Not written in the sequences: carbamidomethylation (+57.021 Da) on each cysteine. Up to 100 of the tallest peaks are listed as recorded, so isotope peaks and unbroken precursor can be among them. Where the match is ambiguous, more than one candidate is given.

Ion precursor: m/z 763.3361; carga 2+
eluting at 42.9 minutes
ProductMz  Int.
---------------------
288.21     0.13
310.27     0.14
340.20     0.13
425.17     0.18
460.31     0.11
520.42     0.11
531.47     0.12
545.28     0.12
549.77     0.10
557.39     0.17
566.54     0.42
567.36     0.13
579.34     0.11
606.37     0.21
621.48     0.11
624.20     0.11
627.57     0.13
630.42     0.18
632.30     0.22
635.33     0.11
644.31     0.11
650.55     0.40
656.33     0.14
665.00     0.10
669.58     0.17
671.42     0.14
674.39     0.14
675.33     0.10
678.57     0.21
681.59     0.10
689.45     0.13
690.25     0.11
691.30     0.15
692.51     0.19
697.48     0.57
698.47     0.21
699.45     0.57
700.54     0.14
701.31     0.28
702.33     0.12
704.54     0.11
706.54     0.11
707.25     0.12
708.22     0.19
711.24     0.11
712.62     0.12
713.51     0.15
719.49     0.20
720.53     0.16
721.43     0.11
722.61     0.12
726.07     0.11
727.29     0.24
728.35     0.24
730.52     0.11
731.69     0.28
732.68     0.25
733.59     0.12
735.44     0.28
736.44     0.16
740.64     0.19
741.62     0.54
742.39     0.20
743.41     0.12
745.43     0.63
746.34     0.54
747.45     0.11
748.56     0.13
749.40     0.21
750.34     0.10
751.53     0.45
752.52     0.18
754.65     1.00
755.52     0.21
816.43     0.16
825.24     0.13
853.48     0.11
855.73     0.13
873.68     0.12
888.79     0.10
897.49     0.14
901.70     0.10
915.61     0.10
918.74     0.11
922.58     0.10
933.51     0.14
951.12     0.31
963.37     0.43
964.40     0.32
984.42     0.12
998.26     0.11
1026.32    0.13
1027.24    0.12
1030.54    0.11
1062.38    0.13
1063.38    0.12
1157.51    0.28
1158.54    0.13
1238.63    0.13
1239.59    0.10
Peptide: MTGSSVFDYIHPGD [99%]
Formula: C67H96N16O23S
Calculated monoisotopic mass: 1524.6555 Da
Fragment annotation: y(3)+ 288.21 | y(4)+ 425.17 | b(6)-H2O+ 545.28 | y(6)+ 701.31 | y(6)+ iso1 702.33 | prec-H2O++ 754.65 | y(7)+ 816.43 | b(8)+ 825.24 | y(8)+ 963.37 | y(8)+ iso1 964.40 | y(9)+ 1062.38 | b(11)+ 1238.63 | b(11)+ iso1 1239.59

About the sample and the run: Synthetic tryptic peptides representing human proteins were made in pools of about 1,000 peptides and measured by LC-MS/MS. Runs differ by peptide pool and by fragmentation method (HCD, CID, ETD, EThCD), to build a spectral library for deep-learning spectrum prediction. Conditions of this sample: run type: standard; material: synthetic tryptic peptide pool. The instrument in this experiment was Orbitrap Fusion ETD; ions were fragmented by CID. Fragment m/z values are accurate only to about 0.5. Origin: chemical peptide synthesis.